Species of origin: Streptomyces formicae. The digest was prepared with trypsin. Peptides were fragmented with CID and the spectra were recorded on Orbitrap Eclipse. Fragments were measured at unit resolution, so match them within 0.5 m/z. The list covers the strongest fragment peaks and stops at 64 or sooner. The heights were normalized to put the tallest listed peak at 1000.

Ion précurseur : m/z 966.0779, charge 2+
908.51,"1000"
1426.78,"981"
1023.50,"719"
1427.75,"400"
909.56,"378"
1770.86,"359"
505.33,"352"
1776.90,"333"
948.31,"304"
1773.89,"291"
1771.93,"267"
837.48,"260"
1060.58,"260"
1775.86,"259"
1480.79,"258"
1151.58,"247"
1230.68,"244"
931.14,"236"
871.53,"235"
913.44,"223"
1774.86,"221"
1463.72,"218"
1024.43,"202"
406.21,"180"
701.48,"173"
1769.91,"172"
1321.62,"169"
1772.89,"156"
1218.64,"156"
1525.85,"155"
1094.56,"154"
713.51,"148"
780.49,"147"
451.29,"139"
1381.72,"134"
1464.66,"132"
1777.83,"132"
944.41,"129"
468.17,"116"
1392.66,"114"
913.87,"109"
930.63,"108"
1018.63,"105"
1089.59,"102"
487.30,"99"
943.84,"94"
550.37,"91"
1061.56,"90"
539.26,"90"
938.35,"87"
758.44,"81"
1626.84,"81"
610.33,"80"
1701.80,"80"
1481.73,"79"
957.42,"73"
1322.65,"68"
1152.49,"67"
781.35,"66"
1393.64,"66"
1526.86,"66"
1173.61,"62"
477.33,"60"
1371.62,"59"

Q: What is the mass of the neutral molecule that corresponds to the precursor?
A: It comes to 1930.141 Da, via (m/z − 1.00728) × 2.

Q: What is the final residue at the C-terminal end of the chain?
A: Residue: lysine (K).

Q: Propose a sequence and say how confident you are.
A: [+304.2071]-TVPVGIFAEYVK[+304.2071], 99%

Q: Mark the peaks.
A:
406.21,b1
451.29,y1
477.33,a2
487.30,b2-H2O
505.33,b2
550.37,y2
701.48,b4
713.51,y3
758.44,b5
871.53,b6
913.44,y5
1018.63,b7
1060.58,y6
1061.56,y6 13C
1089.59,b8
1173.61,y7
1218.64,b9
1230.68,y8
1381.72,b10
1426.78,y10
1427.75,y10 13C
1480.79,b11
1481.73,b11 13C
1525.85,y11
1526.86,y11 13C

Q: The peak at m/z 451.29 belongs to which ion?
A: Ion: y1. m/z: 451.29. Corresponds to the last residue (K), charge 1+.